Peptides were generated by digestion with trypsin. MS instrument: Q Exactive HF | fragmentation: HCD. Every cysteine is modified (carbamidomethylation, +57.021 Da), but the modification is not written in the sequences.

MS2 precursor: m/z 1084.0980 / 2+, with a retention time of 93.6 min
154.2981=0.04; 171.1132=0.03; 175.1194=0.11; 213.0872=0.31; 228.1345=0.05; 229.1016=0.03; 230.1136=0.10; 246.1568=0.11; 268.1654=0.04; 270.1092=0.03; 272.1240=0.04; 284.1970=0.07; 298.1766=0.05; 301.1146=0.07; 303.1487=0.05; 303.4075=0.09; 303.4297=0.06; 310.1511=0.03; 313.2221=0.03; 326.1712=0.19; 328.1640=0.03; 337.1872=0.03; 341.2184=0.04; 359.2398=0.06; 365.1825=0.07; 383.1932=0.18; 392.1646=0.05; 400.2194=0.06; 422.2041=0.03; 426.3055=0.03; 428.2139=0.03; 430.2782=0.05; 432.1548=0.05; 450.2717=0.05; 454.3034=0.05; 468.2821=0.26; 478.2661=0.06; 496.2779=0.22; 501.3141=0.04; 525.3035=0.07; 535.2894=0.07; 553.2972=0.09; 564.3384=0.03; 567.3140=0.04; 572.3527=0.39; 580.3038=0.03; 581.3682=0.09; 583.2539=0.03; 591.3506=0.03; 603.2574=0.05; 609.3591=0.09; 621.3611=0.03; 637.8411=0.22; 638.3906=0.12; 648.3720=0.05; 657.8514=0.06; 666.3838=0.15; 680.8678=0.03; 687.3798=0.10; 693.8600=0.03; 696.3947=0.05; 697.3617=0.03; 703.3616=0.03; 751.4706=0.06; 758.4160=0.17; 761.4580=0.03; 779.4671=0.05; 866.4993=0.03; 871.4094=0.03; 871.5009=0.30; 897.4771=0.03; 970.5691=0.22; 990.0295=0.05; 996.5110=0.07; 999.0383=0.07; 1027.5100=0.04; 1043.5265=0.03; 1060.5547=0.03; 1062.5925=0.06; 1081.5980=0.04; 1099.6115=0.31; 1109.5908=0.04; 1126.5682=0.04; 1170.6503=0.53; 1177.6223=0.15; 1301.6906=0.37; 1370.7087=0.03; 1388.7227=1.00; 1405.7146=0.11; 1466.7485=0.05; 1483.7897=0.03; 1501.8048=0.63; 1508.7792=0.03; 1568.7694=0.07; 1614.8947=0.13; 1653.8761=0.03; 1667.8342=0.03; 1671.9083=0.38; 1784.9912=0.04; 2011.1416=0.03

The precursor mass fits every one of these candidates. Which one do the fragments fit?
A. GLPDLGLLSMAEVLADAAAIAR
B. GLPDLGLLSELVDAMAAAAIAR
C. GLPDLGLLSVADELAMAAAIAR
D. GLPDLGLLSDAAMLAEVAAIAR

Option A, GLPDLGLLSMAEVLADAAAIAR. How many b and y ions does each candidate match? 27 for A, 21 for B, 21 for C and 20 for D.

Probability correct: 99%
Marked peaks:
ion	m/z
b2	171.1132
y1	175.1194
internal PD	213.0872
y2	246.1568
b3	268.1654
internal LGL	284.1970
internal LPD	326.1712
y3	359.2398
b4-H2O	365.1825
b4	383.1932
y4	430.2782
a5	468.2821
b5-H2O	478.2661
b5	496.2779
y5	501.3141
a6	525.3035
b6-H2O	535.2894
b6	553.2972
y6	572.3527
internal PDLGLL	609.3591
a7	638.3906
b7-H2O	648.3720
b7	666.3838
y7	687.3798
a8	751.4706
y8	758.4160
b8-H2O	761.4580
b8	779.4671
b9	866.4993
y9	871.5009
y10	970.5691
y20-H2O^2	990.0295
y20^2	999.0383
y11-H2O	1081.5980
y11	1099.6115
y12	1170.6503
y13	1301.6906
y14-H2O	1370.7087
y14	1388.7227
y15-H2O	1483.7897
y15	1501.8048
y16	1614.8947
y17	1671.9083
y18	1784.9912